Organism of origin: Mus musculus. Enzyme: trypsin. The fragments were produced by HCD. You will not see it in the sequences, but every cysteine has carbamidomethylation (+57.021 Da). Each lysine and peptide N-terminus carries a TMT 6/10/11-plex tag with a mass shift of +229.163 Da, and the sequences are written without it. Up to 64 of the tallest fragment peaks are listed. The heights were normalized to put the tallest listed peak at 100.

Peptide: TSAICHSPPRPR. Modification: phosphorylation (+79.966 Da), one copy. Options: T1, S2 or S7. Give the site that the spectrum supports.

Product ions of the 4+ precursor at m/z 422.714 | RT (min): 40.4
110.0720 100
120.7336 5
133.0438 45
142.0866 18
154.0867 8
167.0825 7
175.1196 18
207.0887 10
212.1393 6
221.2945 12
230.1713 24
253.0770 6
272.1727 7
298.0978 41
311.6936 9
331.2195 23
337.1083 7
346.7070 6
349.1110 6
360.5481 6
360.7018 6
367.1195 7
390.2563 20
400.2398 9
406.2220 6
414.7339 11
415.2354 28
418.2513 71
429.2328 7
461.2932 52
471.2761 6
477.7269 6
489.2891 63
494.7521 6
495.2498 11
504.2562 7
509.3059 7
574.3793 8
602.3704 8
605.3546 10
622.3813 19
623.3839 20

A modification at S7 accounts for b2+ at 418.2513, b3+ at 489.2891 and b4+ at 602.3704, whereas one at S2 does not. With the modification on S7 there is a fit to b1+ at 331.2195, b2+ at 418.2513 and b3+ at 489.2891; with it on T1 there is not. The site turns out to be S7: TSAICHS(ph)PPRPR.

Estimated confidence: confident
What each peak is:
- 110.0720: Imm-H
- 133.0438: Imm-C(cam)
- 175.1196: y1+
- 230.1713: intact tag
- 272.1727: y2+
- 298.0978: internal CH
- 311.6936: y5++
- 331.2195: b1+
- 390.2563: a2+
- 400.2398: b2-H2O+
- 414.7339: y7-H3PO4++
- 418.2513: b2+
- 461.2932: a3+
- 471.2761: b3-H2O+
- 489.2891: b3+
- 494.7521: y8-H3PO4++
- 574.3793: a4+
- 602.3704: b4+
- 605.3546: y5-NH3+
- 622.3813: y5+